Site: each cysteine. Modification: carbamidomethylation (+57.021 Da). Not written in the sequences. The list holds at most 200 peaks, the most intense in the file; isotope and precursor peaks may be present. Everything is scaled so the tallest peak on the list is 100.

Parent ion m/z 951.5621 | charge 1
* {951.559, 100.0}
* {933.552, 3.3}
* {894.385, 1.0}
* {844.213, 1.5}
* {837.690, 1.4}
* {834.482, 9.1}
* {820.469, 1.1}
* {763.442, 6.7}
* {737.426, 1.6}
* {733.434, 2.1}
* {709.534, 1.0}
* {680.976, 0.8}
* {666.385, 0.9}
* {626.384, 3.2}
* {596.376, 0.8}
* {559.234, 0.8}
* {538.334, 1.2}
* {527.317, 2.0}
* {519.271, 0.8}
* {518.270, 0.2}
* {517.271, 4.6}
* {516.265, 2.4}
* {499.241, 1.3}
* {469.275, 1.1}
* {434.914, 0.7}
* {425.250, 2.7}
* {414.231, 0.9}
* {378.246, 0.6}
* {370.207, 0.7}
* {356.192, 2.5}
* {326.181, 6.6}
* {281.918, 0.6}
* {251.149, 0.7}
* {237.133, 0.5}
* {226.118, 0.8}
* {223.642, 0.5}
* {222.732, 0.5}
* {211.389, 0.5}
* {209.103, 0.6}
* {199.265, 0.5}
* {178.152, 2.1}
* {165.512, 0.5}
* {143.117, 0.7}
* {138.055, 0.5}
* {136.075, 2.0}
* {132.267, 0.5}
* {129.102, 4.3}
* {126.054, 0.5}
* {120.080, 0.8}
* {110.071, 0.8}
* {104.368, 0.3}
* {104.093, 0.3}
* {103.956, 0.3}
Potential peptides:
- TIAQLVHAV [0.99]
Mods: none
Formula: C43H74N12O12
Matched intensity: 77%
Cleavages seen: 7 of 8
Stretches of unproven order: T1-I2
Fragment matches: 951.559 precursor, 834.482 b8, 763.442 b7, 326.181 y3, 933.552 precursor-H2O, 626.384 b6, 425.250 y4, 527.317 b5, 737.426 y7, 538.334 y5, 666.385 y6, 414.231 b4, 110.071 imm H, 209.103 internal HA, 237.133 internal VH

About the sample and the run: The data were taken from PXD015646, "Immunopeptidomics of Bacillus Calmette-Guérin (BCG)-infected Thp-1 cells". Experimental condition: organism: Homo sapiens infected with Mycobacterium bovis BCG; strain: THP-1; material: macrophage-like cells (PMA-differentiated); treatment: infection with BCG-GFP; extract: HLA class I-bound peptides (W6/32 immunoprecipitation); fraction: pooled even HPLC fractions. Enzyme: none (no digestion step). The instrument was Orbitrap Fusion Lumos.